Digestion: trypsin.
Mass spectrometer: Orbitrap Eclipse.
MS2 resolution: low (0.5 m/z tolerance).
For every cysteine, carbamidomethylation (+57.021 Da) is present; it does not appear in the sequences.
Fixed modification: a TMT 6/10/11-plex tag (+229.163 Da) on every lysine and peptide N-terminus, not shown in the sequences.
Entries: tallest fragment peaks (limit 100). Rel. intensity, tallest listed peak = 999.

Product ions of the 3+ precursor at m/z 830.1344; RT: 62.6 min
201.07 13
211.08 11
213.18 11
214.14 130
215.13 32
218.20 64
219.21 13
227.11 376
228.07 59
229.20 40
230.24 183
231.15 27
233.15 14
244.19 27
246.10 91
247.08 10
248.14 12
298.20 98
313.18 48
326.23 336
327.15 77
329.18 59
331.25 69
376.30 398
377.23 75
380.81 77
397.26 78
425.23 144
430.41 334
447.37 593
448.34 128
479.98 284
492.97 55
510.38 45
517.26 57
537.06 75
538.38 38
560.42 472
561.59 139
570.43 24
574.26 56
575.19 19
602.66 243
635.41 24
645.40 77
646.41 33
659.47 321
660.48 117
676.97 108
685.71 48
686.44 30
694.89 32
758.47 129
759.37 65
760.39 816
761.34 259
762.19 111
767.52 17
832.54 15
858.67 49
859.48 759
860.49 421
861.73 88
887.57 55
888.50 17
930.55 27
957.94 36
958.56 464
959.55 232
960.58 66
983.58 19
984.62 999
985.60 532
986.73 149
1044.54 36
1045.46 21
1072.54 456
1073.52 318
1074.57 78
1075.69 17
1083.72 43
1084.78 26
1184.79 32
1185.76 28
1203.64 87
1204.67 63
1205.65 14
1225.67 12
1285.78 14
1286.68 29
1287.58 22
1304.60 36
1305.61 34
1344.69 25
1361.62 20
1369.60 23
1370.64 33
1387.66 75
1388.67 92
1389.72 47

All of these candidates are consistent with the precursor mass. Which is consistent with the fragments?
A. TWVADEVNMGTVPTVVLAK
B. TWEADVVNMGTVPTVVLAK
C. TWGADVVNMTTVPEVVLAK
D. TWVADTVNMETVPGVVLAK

C fits best. Matching b and y ions: 11 for A, 13 for B, 23 for C and 9 for D.

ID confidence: very high, 99%
Labelled peaks: 331.25 b1+, 376.30 y1+, 377.23 y1+ isotope, 447.37 y2+, 448.34 y2+ isotope, 479.98 b7++, 492.97 y7++, 517.26 b2+, 560.42 y3+, 561.59 y3+ isotope, 574.26 b3+, 575.19 b3+ isotope, 602.66 b9++, 645.40 b4+, 646.41 b4+ isotope, 659.47 y4+, 660.48 y4+ isotope, 758.47 y5+, 759.37 y5+ isotope, 760.39 b5+, 761.34 b5+ isotope, 859.48 b6+, 860.49 b6+ isotope, 887.57 y6+, 888.50 y6+ isotope, 930.55 a7+, 958.56 b7+, 959.55 b7+ isotope, 984.62 y7+, 985.60 y7+ isotope, 1044.54 a8+, 1072.54 b8+, 1073.52 b8+ isotope, 1083.72 y8+, 1084.78 y8+ isotope, 1184.79 y9+, 1185.76 y9+ isotope, 1203.64 b9+, 1204.67 b9+ isotope, 1285.78 y10+, 1286.68 b10-H2O+, 1287.58 b10-H2O+ isotope, 1304.60 b10+, 1305.61 b10+ isotope, 1387.66 b11-H2O+, 1388.67 b11-NH3+, 1389.72 b11-NH3+ isotope